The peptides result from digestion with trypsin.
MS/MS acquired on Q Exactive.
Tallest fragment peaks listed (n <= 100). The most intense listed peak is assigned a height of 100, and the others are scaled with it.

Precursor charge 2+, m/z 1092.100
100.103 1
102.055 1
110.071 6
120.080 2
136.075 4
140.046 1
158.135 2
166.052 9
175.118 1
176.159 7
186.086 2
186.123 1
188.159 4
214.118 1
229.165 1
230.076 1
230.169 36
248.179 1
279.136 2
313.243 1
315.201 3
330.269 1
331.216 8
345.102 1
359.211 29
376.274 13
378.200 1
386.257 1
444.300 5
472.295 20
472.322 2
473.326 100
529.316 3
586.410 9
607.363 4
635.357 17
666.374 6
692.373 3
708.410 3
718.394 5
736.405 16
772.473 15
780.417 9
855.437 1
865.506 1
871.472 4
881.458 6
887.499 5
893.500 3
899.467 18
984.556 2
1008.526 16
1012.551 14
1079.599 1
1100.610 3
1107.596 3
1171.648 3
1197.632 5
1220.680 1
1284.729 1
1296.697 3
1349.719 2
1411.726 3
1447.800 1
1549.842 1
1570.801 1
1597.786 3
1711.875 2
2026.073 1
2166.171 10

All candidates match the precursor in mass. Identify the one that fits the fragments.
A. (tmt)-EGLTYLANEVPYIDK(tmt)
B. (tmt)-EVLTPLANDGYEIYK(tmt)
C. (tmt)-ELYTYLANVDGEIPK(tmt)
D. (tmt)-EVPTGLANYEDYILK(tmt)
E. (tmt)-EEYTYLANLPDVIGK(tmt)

C, that is, (tmt)-ELYTYLANVDGEIPK(tmt). Totals of matched b and y ions: 3 for A, 2 for B, 19 for C, 2 for D and 2 for E.

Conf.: 0.99
Interpreted peaks:
| m/z | ion |
|---|---|
| 102.055 | immonium E |
| 136.075 | immonium Y |
| 186.086 | int AN |
| 186.123 | int NV-CO |
| 214.118 | int NV |
| 230.169 | tag ion |
| 331.216 | a1 |
| 359.211 | b1 |
| 376.274 | y1 |
| 378.200 | int LYT |
| 444.300 | a2 |
| 472.295 | b2 |
| 473.326 | y2 |
| 586.410 | y3 |
| 607.363 | a3 |
| 635.357 | b3 |
| 708.410 | a4 |
| 718.394 | b4-H2O |
| 736.405 | b4 |
| 772.473 | y5 |
| 871.472 | a5 |
| 881.458 | b5-H2O |
| 887.499 | y6 |
| 899.467 | b5 |
| 984.556 | a6 |
| 1012.551 | b6 |
| 1100.610 | y8 |
| 1171.648 | y9 |
| 1197.632 | b8 |
| 1284.729 | y10 |
| 1296.697 | b9 |
| 1411.726 | b10 |
| 1447.800 | y11 |
| 1597.786 | b12 |